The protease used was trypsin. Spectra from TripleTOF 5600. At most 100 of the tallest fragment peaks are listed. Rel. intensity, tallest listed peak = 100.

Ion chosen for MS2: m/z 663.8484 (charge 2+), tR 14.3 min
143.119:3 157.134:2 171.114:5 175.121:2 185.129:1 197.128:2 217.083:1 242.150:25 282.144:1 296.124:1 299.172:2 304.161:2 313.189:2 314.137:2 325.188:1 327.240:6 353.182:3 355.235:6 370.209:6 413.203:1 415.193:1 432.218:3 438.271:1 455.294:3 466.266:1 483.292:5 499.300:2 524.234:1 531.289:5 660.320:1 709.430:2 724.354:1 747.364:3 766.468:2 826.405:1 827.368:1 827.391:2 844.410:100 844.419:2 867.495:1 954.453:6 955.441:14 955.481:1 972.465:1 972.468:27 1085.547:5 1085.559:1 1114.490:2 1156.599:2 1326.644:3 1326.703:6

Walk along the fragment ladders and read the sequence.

Neutral mass 1325.682 Da (precursor m/z 663.8484, 2+).

y series | from C-terminus | start H2O + H+ (19.018):
y1 175.121: +156.103 = R
y2 304.161: +129.040 = E
y3 432.218: +128.057 = Q
y4 531.289: +99.071 = V
y6 747.364: +216.075 = maybe D + T, or E + S; order not shown
y7 844.419: +97.055 = P
y8 972.468: +128.049 = Q
y9 1085.559: +113.091 = L/I
y10 1156.599: +71.040 = A
From the final y ion to the whole peptide (MH+): 170.09 = maybe A + V, or G + L/I; order not shown

The b ladder begins at 1.007 (a proton) and is read from the N-terminus:
b2 171.114: +170.107 = maybe A + V, or G + L/I; order not shown
b3 242.150: +71.036 = A
b4 355.235: +113.085 = L/I
b5 483.292: +128.057 = Q

The steps fix [gap 170.107]ALQP[gap 216.075]VQER, where a mass stands for residues that they leave open. Read L as L or I.

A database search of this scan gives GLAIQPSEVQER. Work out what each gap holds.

GL weighs 170.106, for the gap of 170.107.
SE weighs 216.075, for the gap of 216.075.
Its calculated mass is 1325.694 Da, and the precursor gives 1325.682.

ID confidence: very likely
Identified fragments:
y8: 972.468
b3: 242.150
y8-NH3: 955.441
b4: 355.235
a4: 327.240
y8-H2O: 954.453
p: 1326.703
b2: 171.114
y4: 531.289
b5: 483.292
y3: 432.218
y6: 747.364
a2: 143.119
y10: 1156.599
y7-NH3: 827.391
internal LA-CO: 157.134
y7: 844.419
y1: 175.121
internal AIQ: 313.189
internal PSE: 314.137
y2: 304.161
y7-H2O: 826.405
internal PSE-H2O: 296.124
internal SE: 217.083
y9: 1085.559
y3-NH3: 415.193
internal LA: 185.129
internal PSEV: 413.203
b5-NH3: 466.266